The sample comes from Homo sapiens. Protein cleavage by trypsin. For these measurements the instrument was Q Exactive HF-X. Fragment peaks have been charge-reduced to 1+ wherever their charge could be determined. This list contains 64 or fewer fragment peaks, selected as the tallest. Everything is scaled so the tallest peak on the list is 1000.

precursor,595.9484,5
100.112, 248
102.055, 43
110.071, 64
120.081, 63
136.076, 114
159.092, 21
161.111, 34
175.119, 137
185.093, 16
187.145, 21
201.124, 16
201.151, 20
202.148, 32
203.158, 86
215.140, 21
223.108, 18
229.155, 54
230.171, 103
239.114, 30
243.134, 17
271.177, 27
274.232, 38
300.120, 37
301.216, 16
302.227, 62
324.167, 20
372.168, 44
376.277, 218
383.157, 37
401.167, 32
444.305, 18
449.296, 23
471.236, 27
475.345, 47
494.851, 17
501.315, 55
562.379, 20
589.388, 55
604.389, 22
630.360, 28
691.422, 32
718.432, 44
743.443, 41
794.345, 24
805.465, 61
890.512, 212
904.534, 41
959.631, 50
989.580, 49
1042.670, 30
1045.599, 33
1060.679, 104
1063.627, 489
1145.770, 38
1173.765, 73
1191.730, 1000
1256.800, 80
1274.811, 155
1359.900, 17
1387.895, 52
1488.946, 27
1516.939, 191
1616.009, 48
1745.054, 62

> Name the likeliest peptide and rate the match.
1. (+229.16)-TLTGK(+229.16)TITLEVEPSDTIENVK(+229.16) - 99%

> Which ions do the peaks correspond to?
102.06 = immonium E, 230.17 = tag ion, 300.12 = int PSD, 376.28 = y1, 401.17 = int PSDT, 444.31 = b2, 475.35 = y2, 589.39 = y3, 718.43 = y4, 959.63 = b5, 1042.67 = b6-H2O, 1060.68 = b6, 1145.77 = a7, 1173.77 = b7, 1256.80 = b8-H2O, 1274.81 = b8, 1359.90 = a9, 1387.90 = b9, 1488.95 = a10, 1516.94 = b10, 1616.01 = b11, 1745.05 = b12

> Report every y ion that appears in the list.
y1, y2, y3 and y4.

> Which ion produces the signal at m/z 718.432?
m/z 718.432 represents y4, namely the last 4 residues (ENVK), charge 1+.

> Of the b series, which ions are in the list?
b2, b5, b6, b7, b8, b9, b10, b11 and b12.